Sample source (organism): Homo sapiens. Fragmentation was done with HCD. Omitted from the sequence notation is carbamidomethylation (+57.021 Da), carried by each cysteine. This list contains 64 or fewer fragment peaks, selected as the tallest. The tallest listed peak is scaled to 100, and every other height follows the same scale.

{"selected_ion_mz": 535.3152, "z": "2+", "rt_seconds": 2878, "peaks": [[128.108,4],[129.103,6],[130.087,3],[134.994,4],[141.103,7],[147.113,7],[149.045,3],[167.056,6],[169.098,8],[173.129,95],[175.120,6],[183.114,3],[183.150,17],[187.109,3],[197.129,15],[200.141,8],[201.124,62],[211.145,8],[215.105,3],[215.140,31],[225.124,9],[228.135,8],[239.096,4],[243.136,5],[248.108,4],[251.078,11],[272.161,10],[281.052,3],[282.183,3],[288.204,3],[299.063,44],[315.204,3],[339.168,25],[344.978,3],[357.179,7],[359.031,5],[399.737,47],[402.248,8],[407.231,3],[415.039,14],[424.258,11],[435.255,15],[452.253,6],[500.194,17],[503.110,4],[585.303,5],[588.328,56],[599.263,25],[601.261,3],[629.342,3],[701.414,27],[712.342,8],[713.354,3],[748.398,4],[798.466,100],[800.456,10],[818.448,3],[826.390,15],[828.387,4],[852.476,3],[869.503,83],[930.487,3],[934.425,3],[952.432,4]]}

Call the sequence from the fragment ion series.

Taking the precursor at m/z 535.3152 with its charge of 2+, we get a neutral mass of 1068.616 Da.

Beginning at water plus a proton (19.018), read the y ions from the C-terminus:
y1 175.120: +156.102 = R
y2 288.204: +113.084 = L/I
y3 402.248: +114.044 = N
y4 588.328: +186.080 = W
y5 701.414: +113.086 = L/I
y6 798.466: +97.052 = P
y7 869.503: +71.037 = A
Remainder from the last y ion to MH+: 200.12 = possibly L/I + S, or T + V

In the b series, reading runs from the N-terminus and begins at a proton (1.007):
b2 201.124: +200.117 = possibly L/I + S, or T + V
b3 272.161: +71.037 = A

Partial sequence: <gap 200.117>APLWNLR. Leu and Ile weigh the same, so both are written L.

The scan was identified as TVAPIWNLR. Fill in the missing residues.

TV weighs 200.116, for the gap of 200.117.
Calculated mass 1068.608 Da; observed 1068.616 Da.

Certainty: secure
Ions assigned: int(AP-CO) 141.103, int(AP) 169.098, a2 173.129, y1 175.120, b2-H2O 183.114, int(PI-CO) 183.150, int(NL-CO) 200.141, b2 201.124, int(PI) 211.145, int(NL) 228.135, b3 272.161, int(API) 282.183, y2 288.204, y6++ 399.737, y3 402.248, y7++ 435.255, y4 588.328, y5 701.414, y6 798.466, y7-NH3 852.476, y7 869.503